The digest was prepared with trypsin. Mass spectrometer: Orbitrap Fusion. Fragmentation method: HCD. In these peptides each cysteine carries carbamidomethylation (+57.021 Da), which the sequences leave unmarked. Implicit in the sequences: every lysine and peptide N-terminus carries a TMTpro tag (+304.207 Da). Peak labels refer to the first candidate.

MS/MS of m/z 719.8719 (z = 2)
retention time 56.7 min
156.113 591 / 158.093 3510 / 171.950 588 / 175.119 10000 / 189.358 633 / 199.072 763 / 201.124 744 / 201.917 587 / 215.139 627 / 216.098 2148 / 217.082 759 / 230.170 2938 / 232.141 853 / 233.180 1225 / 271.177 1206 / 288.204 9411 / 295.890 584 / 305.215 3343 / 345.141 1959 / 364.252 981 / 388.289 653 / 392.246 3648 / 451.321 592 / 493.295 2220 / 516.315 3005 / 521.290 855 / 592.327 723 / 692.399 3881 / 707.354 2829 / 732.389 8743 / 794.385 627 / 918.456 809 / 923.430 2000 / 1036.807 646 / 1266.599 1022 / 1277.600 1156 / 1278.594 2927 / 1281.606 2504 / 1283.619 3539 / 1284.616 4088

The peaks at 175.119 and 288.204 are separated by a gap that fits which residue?
Peak-to-peak difference 113.085; matches leucine or isoleucine (L/I), residue mass 113.084.

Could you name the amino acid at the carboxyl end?
R (arginine).

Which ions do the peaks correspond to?
175.119 y1 +R; 288.204 y2 +L; 516.315 y4 +VE; 732.389 y6 +SE; 918.456 y8 +AD; 392.246 b1 +S; 521.290 b2 +E; 592.327 b3 +A; 707.354 b4 +D; 794.385 b5 +S; 923.430 b6 +E; 158.093 y1-NH3; 271.177 y2-NH3; 364.252 a1; 493.295 a2; 199.072 internal SE-H2O; 217.082 internal SE; 305.215 whole tag

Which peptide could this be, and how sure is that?
SEADSEVELR
Match confidence: 0.99

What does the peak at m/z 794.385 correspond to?
Identity of m/z 794.385: b5 - the first 5 residues (SEADS), charge 1+.

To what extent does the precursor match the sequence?
Expected m/z 719.8709; deviation +1.4 ppm.